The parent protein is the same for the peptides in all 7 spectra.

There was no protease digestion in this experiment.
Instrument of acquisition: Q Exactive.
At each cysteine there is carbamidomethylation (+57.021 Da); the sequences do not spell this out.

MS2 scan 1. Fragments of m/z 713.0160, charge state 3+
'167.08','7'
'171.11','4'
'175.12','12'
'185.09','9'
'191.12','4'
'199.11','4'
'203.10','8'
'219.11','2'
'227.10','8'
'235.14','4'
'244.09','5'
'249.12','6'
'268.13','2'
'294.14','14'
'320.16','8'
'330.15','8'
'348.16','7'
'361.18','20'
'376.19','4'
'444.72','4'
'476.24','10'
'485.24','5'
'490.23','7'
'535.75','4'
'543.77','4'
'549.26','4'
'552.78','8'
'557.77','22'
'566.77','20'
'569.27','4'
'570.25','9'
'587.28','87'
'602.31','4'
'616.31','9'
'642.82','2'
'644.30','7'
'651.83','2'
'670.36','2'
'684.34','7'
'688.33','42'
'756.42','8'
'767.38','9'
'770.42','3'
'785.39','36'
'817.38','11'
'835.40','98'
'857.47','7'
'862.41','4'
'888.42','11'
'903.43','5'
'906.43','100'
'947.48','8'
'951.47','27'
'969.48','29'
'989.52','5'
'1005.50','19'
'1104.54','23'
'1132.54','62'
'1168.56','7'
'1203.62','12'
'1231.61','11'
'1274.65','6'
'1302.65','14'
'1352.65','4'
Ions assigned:
m/z 175.12: y1 +R
m/z 361.18: y3 +GE
m/z 490.23: y4 +E
m/z 587.28: y5 +P
m/z 294.14: y5 2+
m/z 688.33: y6 +T
m/z 835.40: y7 +F
m/z 906.43: y8 +A
m/z 1005.50: y9 +V
m/z 1168.56: y10 +Y
m/z 1352.65: y12 +PS
m/z 947.48: y17 2+
m/z 244.09: b2 +DQ
m/z 684.34: b6
m/z 785.39: b7 +T
m/z 969.48: b9 +PS
m/z 485.24: b9 2+
m/z 1132.54: b10 +Y
m/z 566.77: b10 2+
m/z 1231.61: b11 +V
m/z 616.31: b11 2+
m/z 1302.65: b12 +A
m/z 651.83: b12 2+
m/z 569.27: y5-H2O
m/z 570.25: y5-NH3
m/z 817.38: y7-H2O
m/z 888.42: y8-H2O
m/z 444.72: y8-H2O 2+
m/z 767.38: b7-H2O
m/z 951.47: b9-H2O
m/z 476.24: b9-H2O 2+
m/z 557.77: b10-H2O 2+
m/z 642.82: b12-H2O 2+
m/z 1104.54: a10
m/z 1203.62: a11
m/z 1274.65: a12
m/z 167.08: PS-H2O internal
m/z 171.11: VA internal
m/z 185.09: PS internal
m/z 191.12: AF-CO internal
m/z 199.11: TP internal
m/z 219.11: AF internal
m/z 227.10: PE internal
m/z 249.12: FT internal
m/z 320.16: AFT internal
m/z 330.15: PSY-H2O internal
m/z 348.16: PSY internal
Peptide call: DQGNRITPSYVAFTPEGER
Assignment confidence: 0.99

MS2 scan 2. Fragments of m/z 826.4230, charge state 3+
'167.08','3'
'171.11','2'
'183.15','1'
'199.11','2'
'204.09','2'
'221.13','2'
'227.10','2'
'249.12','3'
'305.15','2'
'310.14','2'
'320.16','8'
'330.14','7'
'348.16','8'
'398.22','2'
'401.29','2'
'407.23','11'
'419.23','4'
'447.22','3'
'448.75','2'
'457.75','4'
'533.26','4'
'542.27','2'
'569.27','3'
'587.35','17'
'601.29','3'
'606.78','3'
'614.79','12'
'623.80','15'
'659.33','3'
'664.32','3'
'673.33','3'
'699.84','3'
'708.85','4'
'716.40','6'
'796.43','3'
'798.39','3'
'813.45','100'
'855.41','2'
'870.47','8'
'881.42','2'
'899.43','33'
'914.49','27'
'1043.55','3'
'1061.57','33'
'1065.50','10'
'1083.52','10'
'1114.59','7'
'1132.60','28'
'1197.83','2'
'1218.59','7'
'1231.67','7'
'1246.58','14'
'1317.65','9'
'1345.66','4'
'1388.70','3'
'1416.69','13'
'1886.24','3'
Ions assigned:
m/z 401.29: y3 +RLI
m/z 587.35: y5 +GE
m/z 716.40: y6 +E
m/z 813.45: y7 +P
m/z 407.23: y7 2+
m/z 914.49: y8 +T
m/z 457.75: y8 2+
m/z 1061.57: y9 +F
m/z 1132.60: y10 +A
m/z 1231.67: y11 +V
m/z 798.39: b7
m/z 899.43: b8 +T
m/z 1083.52: b10 +PS
m/z 542.27: b10 2+
m/z 1246.58: b11 +Y
m/z 623.80: b11 2+
m/z 1345.66: b12 +V
m/z 673.33: b12 2+
m/z 1416.69: b13 +A
m/z 708.85: b13 2+
m/z 796.43: y7-NH3
m/z 398.22: y7-H2O 2+
m/z 448.75: y8-H2O 2+
m/z 1043.55: y9-H2O
m/z 1114.59: y10-H2O
m/z 1065.50: b10-H2O
m/z 533.26: b10-H2O 2+
m/z 614.79: b11-H2O 2+
m/z 664.32: b12-H2O 2+
m/z 699.84: b13-H2O 2+
m/z 330.14: a3
m/z 1218.59: a11
m/z 1317.65: a12
m/z 1388.70: a13
m/z 171.11: VA internal
m/z 199.11: TP internal
m/z 221.13: FT-CO internal
m/z 227.10: PE internal
m/z 249.12: FT internal
m/z 320.16: AFT internal
m/z 348.16: PSY internal
m/z 419.23: VAFT internal
m/z 447.22: PSYV internal
m/z 569.27: PEGER internal
Peptide call: NDQGNRITPSYVAFTPEGERLI
Assignment confidence: 0.99

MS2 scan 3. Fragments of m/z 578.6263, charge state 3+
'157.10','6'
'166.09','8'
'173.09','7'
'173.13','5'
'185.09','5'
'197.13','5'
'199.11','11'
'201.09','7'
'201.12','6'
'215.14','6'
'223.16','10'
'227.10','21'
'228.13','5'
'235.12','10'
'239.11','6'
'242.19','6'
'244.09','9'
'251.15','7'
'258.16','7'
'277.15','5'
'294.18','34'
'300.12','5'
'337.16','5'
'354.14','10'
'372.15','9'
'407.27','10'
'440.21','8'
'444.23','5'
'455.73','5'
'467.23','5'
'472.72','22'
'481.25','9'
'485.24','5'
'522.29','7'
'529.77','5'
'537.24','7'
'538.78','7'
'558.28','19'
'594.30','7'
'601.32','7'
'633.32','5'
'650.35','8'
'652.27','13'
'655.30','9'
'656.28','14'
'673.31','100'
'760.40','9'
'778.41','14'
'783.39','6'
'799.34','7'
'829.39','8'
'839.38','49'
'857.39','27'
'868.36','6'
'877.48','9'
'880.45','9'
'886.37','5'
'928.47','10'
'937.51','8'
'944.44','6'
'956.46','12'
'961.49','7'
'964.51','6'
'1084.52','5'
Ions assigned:
m/z 166.09: y1 +F
m/z 294.18: y2 +K
m/z 407.27: y3 +I
m/z 522.29: y4 +D
m/z 650.35: y5 +Q
m/z 778.41: y6 +Q
m/z 877.48: y7 +V
m/z 964.51: y8 +S
m/z 258.16: b2 +RT
m/z 444.23: b3 +W
m/z 558.28: b4 +N
m/z 673.31: b5 +D
m/z 337.16: b5 2+
m/z 857.39: b7 +PS
m/z 956.46: b8 +V
m/z 1084.52: b9 +Q
m/z 277.15: y2-NH3
m/z 633.32: y5-NH3
m/z 760.40: y6-H2O
m/z 655.30: b5-H2O
m/z 656.28: b5-NH3
m/z 839.38: b7-H2O
m/z 829.39: a7
m/z 928.47: a8
m/z 157.10: PS-CO internal
m/z 185.09: PS internal
m/z 228.13: VQ internal
m/z 242.19: IK internal
m/z 244.09: QD internal
m/z 300.12: DPS internal
m/z 372.15: QQD internal
m/z 485.24: QQDI internal
Peptide call: RTWNDPSVQQDIKF
Assignment confidence: 0.99

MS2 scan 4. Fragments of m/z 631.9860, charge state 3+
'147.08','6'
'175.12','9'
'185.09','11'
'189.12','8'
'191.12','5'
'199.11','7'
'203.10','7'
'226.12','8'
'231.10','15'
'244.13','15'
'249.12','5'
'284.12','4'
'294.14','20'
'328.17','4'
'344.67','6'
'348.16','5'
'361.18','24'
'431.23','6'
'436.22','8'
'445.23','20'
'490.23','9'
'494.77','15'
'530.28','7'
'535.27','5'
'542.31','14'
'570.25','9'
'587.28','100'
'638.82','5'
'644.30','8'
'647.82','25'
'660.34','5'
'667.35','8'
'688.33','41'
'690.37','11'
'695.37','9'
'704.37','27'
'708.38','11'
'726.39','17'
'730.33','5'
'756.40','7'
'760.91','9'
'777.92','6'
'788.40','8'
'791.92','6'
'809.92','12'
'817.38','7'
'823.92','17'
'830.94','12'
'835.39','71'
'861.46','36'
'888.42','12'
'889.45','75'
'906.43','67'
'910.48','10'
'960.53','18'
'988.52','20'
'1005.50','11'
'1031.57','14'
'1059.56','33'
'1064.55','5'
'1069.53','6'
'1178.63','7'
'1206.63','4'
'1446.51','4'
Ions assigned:
m/z 175.12: y1 +R
m/z 361.18: y3 +GE
m/z 490.23: y4 +E
m/z 587.28: y5 +P
m/z 294.14: y5 2+
m/z 688.33: y6 +T
m/z 344.67: y6 2+
m/z 835.39: y7 +F
m/z 906.43: y8 +A
m/z 1005.50: y9 +V
m/z 328.17: b3 +GNR
m/z 542.31: b5 +IT
m/z 726.39: b7 +PS
m/z 889.45: b8 +Y
m/z 445.23: b8 2+
m/z 988.52: b9 +V
m/z 494.77: b9 2+
m/z 1059.56: b10 +A
m/z 530.28: b10 2+
m/z 1206.63: b11 +F
m/z 570.25: y5-NH3
m/z 888.42: y8-H2O
m/z 708.38: b7-H2O
m/z 436.22: b8-H2O 2+
m/z 861.46: a8
m/z 960.53: a9
m/z 1031.57: a10
m/z 1178.63: a11
m/z 185.09: PS internal
m/z 199.11: TP internal
m/z 249.12: FT internal
m/z 284.12: PEG internal
m/z 348.16: PSY internal
Peptide call: GNRITPSYVAFTPEGER
Assignment confidence: 0.99

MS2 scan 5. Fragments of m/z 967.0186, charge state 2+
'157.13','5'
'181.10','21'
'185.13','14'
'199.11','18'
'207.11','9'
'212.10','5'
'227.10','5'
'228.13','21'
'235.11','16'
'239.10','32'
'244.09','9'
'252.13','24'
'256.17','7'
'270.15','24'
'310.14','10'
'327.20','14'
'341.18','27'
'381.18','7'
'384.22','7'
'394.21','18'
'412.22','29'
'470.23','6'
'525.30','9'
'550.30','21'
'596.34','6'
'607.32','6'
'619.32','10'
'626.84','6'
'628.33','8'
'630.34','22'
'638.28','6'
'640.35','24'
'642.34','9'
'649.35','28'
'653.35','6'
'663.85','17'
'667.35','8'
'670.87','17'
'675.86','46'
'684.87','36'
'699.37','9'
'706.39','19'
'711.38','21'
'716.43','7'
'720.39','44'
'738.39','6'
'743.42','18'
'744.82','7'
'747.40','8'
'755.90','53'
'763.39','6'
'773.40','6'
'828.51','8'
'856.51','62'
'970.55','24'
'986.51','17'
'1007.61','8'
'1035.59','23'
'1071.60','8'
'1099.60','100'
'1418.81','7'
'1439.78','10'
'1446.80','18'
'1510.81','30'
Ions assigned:
m/z 239.10: y2 +YG
m/z 310.14: y3 +A
m/z 228.13: b2 +LN
m/z 327.20: b3 +V
m/z 630.34: b5 +M(+15.99)R
m/z 743.42: b6 +I
m/z 856.51: b7 +I
m/z 970.55: b8 +N
m/z 1099.60: b9 +E
m/z 550.30: b9 2+
m/z 649.35: b11 2+ +PT
m/z 684.87: b12 2+ +A
m/z 1439.78: b13 +A
m/z 720.39: b13 2+
m/z 1510.81: b14 +A
m/z 755.90: b14 2+
m/z 1035.59: b9-CH4SO
m/z 640.35: b11-H2O 2+
m/z 675.86: b12-H2O 2+
m/z 711.38: b13-H2O 2+
m/z 1446.80: b14-CH4SO
m/z 747.40: b14-NH3 2+
m/z 828.51: a7
m/z 1071.60: a9
m/z 157.13: AI-CO internal
m/z 181.10: PT-H2O internal
m/z 185.13: AI internal
m/z 199.11: PT internal
m/z 207.11: AY-CO internal
m/z 227.10: EP internal
m/z 235.11: AY internal
m/z 244.09: NE internal
m/z 252.13: PTA-H2O internal
m/z 256.17: AAI internal
m/z 270.15: PTA internal
m/z 341.18: PTAA internal
m/z 412.22: PTAAA internal
m/z 525.30: PTAAAI internal
Peptide call: LNVM(+15.99)RIINEPTAAAIAYG
Assignment confidence: 0.99

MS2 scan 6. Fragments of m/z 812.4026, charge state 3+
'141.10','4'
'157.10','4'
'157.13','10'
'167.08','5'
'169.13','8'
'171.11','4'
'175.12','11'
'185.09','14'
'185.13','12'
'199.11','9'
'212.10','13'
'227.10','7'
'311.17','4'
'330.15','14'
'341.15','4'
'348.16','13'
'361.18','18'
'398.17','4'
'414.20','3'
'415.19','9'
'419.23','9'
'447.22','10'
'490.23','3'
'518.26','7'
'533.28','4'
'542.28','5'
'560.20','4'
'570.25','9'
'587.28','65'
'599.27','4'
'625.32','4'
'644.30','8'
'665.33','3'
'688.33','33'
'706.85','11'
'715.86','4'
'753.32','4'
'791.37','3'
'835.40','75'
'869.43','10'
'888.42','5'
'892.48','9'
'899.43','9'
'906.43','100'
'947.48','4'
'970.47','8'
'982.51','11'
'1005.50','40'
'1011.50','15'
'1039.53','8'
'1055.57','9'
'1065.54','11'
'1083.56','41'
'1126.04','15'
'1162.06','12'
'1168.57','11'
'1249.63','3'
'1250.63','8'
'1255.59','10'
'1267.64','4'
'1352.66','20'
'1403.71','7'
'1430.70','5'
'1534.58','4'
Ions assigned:
m/z 175.12: y1 +R
m/z 361.18: y3 +GE
m/z 490.23: y4 +E
m/z 587.28: y5 +P
m/z 688.33: y6 +T
m/z 835.40: y7 +F
m/z 906.43: y8 +A
m/z 1005.50: y9 +V
m/z 1168.57: y10 +Y
m/z 1255.59: y11 +S
m/z 1352.66: y12 +P
m/z 947.48: y17 2+
m/z 1011.50: y18 2+ +Q
m/z 1126.04: y20 2+ +ND
m/z 185.13: b2 +IA
m/z 414.20: b4 +ND
m/z 869.43: b8
m/z 982.51: b9 +I
m/z 1083.56: b10 +T
m/z 542.28: b10 2+
m/z 1267.64: b12 +PS
m/z 1430.70: b13 +Y
m/z 715.86: b13 2+
m/z 570.25: y5-NH3
m/z 888.42: y8-H2O
m/z 1065.54: b10-H2O
m/z 533.28: b10-H2O 2+
m/z 1249.63: b12-H2O
m/z 625.32: b12-H2O 2+
m/z 706.85: b13-H2O 2+
m/z 157.13: a2
m/z 1055.57: a10
m/z 157.10: PS-CO internal
m/z 167.08: PS-H2O internal
m/z 171.11: VA internal
m/z 185.09: PS internal
m/z 199.11: TP internal
m/z 227.10: PE internal
m/z 330.15: PSY-H2O internal
m/z 348.16: PSY internal
m/z 419.23: VAFT internal
m/z 447.22: PSYV internal
m/z 518.26: PSYVA internal
m/z 665.33: PSYVAF internal
Peptide call: IANDQGNRITPSYVAFTPEGER
Assignment confidence: 0.99

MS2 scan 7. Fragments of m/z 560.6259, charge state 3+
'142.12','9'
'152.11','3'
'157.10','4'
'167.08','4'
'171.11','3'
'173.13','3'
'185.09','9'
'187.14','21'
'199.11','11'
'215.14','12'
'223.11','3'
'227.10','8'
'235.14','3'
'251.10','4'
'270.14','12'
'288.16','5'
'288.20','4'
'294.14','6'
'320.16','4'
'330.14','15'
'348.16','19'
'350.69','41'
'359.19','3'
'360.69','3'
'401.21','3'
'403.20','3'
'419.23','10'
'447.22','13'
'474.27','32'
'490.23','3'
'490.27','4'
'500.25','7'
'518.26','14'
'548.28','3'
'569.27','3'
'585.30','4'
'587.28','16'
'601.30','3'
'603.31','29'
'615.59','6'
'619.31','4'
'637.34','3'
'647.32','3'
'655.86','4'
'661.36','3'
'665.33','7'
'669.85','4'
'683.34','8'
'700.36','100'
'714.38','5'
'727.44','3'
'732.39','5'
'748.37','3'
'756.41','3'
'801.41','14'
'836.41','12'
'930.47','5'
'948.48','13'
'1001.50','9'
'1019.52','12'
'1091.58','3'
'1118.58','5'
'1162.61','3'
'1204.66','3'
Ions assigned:
m/z 288.20: y2 +RL
m/z 474.27: y4 +GE
m/z 603.31: y5 +E
m/z 700.36: y6 +P
m/z 350.69: y6 2+
m/z 801.41: y7 +T
m/z 401.21: y7 2+
m/z 948.48: y8 +F
m/z 1019.52: y9 +A
m/z 1118.58: y10 +V
m/z 215.14: b2 +IT
m/z 661.36: b6
m/z 732.39: b7 +A
m/z 585.30: y5-H2O
m/z 683.34: y6-NH3
m/z 930.47: y8-H2O
m/z 1001.50: y9-H2O
m/z 714.38: b7-H2O
m/z 187.14: a2
m/z 157.10: PS-CO internal
m/z 167.08: PS-H2O internal
m/z 171.11: VA internal
m/z 185.09: PS internal
m/z 199.11: TP internal
m/z 223.11: SY-CO internal
m/z 227.10: PE internal
m/z 251.10: SY internal
m/z 320.16: AFT internal
m/z 330.14: PSY-H2O internal
m/z 348.16: PSY internal
m/z 419.23: VAFT internal
m/z 447.22: PSYV internal
m/z 518.26: PSYVA internal
m/z 569.27: PEGER internal
m/z 665.33: PSYVAF internal
Peptide call: ITPSYVAFTPEGERL
Assignment confidence: 0.99

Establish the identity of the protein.
Endoplasmic reticulum chaperone BiP (Hspa5, P20029, Mus musculus).

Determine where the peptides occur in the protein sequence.
IANDQGNRITPSYVAFTPEGER (54-75), NDQGNRITPSYVAFTPEGERLI (56-77), DQGNRITPSYVAFTPEGER (57-75), GNRITPSYVAFTPEGER (59-75), ITPSYVAFTPEGERL (62-76), RTWNDPSVQQDIKF (102-115), LNVMRIINEPTAAAIAYG (194-211).

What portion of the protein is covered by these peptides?
56 of its 655 residues (9%).